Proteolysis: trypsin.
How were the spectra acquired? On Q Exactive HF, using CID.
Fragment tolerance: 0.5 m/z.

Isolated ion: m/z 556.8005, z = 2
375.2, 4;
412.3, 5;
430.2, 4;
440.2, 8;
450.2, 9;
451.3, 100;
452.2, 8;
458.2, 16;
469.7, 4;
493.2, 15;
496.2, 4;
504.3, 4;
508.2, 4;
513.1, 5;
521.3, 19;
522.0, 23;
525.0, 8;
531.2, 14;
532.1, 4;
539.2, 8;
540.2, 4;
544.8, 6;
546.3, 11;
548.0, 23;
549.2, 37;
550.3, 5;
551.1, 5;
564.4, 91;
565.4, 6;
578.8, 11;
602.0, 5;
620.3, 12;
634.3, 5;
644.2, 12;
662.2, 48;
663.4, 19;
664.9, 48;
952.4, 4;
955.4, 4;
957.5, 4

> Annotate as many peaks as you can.
412.3 (y_4++), 450.2 (b_4), 451.3 (y_1), 452.2 (y_1 isotope), 469.7 (y_5++), 531.2 (b_5-H2O), 532.1 (b_5-H2O isotope), 546.3 (y_2-H2O), 548.0 (precursor-H2O++), 549.2 (b_5), 550.3 (b_5 isotope), 564.4 (y_2), 565.4 (y_2 isotope), 634.3 (a_6), 644.2 (b_6-H2O), 662.2 (b_6)

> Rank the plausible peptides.
SSDC[Carbamidomethyl]VIK[TMTpro] (prob. 99%)

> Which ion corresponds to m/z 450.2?
Peak m/z 450.2 -> b_4: the first 4 residues (SSDC), charge 1+.

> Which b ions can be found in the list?
b4, b5 and b6.

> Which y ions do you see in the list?
y1, y2, y4 and y5.